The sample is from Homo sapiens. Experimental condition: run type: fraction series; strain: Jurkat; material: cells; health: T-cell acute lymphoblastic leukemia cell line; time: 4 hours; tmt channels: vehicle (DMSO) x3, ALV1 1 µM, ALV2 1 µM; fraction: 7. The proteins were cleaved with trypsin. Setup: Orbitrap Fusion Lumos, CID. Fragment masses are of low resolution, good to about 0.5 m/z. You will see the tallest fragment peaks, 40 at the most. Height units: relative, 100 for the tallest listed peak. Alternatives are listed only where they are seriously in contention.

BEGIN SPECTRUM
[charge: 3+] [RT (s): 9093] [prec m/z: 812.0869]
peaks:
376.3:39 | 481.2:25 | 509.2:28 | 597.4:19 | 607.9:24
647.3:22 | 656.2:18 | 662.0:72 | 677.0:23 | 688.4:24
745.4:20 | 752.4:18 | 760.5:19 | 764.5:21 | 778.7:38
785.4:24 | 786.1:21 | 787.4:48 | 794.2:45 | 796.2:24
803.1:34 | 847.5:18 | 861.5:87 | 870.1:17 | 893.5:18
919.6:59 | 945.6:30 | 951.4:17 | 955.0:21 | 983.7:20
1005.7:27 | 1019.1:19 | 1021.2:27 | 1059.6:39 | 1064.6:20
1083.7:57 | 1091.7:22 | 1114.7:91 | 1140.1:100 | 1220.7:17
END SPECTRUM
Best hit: (+229.16)-VVMITGDNPLTAC(+57.02)HVAQELH (99%)
Mods: a TMT 6/10/11-plex tag on the N-terminus and carbamidomethylation on C13; Chemical formula: C102[13C]4H173N28[15N]O32S2; Calculated monoisotopic mass: 2433.2347 Da; Mass error: +1.7 ppm; Bonds covered: 10 of 19; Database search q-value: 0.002; Measured neutral mass: 2433.239 Da
Labelled peaks: 597.4 -> y5, 1064.6 -> y9, 688.4 -> y12 2+ +PLT, 745.4 -> y13 2+ +N, 803.1 -> y14 2+ +D, 945.6 -> b7, 1059.6 -> b8 +N, 870.1 -> b14 2+, 919.6 -> b15 2+ +V, 955.0 -> b16 2+ +A, 1019.1 -> b17 2+ +Q, 1083.7 -> b18 2+ +E, 1140.1 -> b19 2+ +L, 509.2 -> y4-NH3, 677.0 -> b11-H2O 2+